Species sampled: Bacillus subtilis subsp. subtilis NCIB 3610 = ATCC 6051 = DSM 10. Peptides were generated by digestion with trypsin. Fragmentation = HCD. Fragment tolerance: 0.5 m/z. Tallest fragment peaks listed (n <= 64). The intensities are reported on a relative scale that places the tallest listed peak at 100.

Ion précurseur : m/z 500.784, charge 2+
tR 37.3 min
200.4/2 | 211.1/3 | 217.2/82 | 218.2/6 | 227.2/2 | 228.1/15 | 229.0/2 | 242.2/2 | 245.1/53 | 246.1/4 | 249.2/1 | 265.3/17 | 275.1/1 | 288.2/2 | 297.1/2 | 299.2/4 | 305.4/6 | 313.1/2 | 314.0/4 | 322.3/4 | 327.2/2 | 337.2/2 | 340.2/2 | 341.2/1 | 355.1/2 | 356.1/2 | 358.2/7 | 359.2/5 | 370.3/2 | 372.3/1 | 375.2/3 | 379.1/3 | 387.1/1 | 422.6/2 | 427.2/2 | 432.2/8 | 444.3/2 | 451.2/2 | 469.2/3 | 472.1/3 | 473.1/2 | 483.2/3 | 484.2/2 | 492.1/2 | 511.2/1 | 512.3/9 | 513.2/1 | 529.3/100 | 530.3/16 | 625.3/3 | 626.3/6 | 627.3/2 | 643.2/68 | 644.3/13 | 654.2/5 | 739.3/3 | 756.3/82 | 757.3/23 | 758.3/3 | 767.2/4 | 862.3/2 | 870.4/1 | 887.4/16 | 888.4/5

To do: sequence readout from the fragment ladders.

The precursor is at m/z 500.784, its charge is 2+, and its neutral mass is 999.553 Da.

The y-ion series, read from the C-terminus, with a start of 19.018 (water plus a proton):
y2 288.2: +269.2 = a gap (could be L/I + R, in either order)
y3 375.2: +87.0 = S
y4 432.2: +57.0 = G
y5 529.3: +97.1 = P
y6 643.2: +113.9 = N
y7 756.3: +113.1 = L/I
y8 887.4: +131.1 = M
Between the last y ion and the whole peptide (MH+): 113.2 = L/I

b series (read from the N-terminus; start 1.007, a proton):
b2 245.1: +244.1 = a gap (could be D + E, or F + P, or L/I + M, or M(+15.99) + P, in either order)
b4 472.1: +227.0 = a gap (could be A + R, or K/Q + V, or L/I + N, in either order)

Reading, N- to C-terminus: LMLNPGS[269.2 Da] (unresolved stretches are given as masses). L is written for L/I.

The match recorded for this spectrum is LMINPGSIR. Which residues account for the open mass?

269.2: IR, 269.185 by calculation
The whole peptide comes to 999.554 Da, against 999.553 measured.

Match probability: 0.99
Interpreted peaks: 217.2 (a2) | 227.2 (b2-H2O) | 228.1 (b2-NH3) | 245.1 (b2) | 265.3 (y5++) | 288.2 (y2) | 322.3 (y6++) | 375.2 (y3) | 432.2 (y4) | 472.1 (b4) | 512.3 (y5-NH3) | 513.2 (y5-NH3 isotope) | 529.3 (y5) | 530.3 (y5 isotope) | 625.3 (y6-H2O) | 643.2 (y6) | 644.3 (y6 isotope) | 739.3 (y7-NH3) | 756.3 (y7) | 757.3 (y7 isotope) | 887.4 (y8) | 888.4 (y8 isotope)